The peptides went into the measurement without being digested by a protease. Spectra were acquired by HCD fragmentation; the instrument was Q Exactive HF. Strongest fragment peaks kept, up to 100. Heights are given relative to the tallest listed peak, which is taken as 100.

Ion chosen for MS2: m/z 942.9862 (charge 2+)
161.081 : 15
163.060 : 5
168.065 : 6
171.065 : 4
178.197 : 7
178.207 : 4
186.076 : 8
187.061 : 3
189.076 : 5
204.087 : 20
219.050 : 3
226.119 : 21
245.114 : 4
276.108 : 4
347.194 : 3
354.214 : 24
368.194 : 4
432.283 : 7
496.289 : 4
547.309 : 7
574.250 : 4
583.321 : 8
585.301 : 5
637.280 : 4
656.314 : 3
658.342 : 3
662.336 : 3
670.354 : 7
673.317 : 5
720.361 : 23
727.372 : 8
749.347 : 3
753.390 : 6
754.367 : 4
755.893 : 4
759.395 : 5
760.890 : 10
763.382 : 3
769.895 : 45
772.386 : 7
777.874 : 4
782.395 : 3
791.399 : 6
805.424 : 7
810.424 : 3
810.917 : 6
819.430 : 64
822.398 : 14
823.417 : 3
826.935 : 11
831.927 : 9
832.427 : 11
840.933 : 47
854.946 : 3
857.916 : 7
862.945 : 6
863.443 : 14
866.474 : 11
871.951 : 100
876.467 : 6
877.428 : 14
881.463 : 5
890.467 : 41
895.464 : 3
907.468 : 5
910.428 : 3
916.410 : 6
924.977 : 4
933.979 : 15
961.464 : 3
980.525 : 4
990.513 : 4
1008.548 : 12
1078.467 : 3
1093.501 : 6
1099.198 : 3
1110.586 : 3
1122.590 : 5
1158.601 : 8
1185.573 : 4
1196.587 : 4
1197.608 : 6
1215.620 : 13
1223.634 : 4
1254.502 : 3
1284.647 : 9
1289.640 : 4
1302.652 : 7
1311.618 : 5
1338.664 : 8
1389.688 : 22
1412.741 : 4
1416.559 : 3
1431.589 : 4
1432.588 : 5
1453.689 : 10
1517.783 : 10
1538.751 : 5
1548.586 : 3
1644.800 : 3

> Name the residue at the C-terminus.
That is serine (S).

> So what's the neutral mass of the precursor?
1883.958 Da, from (m/z − 1.00728) × 2.

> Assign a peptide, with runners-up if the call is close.
AAPQKSSGPAINTDDKVVS
Probability correct: 99%
Could also be: n/a

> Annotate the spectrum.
{"PQ internal": 226.119, "PQK internal": 354.214, "b4": 368.194, "y4": 432.283, "b5": 496.289, "y5": 547.309, "b6": 583.321, "PQKSSG internal": 585.301, "y6": 662.336, "b7": 670.354, "b8": 727.372, "y15^2+": 759.395, "y7": 763.382, "b16-18^2+": 782.395, "b16^2+": 791.399, "y16^2+": 823.417, "b17-18^2+": 831.927, "b17-18^2+ isotope": 832.427, "b17^2+": 840.933, "y17-18^2+": 862.945, "y17-17^2+": 863.443, "y17^2+": 871.951, "y8": 877.428, "b18-18^2+": 881.463, "b18^2+": 890.467, "b10": 895.464, "y18^2+": 907.468, "parent-18^2+": 933.979, "y9": 990.513, "b11": 1008.548, "b12": 1122.590, "y11": 1158.601, "y12-18": 1197.608, "y12": 1215.620, "b13": 1223.634, "y13-18": 1284.647, "y13": 1302.652, "b14": 1338.664, "y14": 1389.688, "b15": 1453.689, "y15": 1517.783}

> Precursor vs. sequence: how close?
The error is -0.5 ppm, given a calculated m/z of 942.9867.

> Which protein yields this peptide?
CP12 domain-containing protein (LOC112274188, A0A2K1IRL2), residues 48 to 66.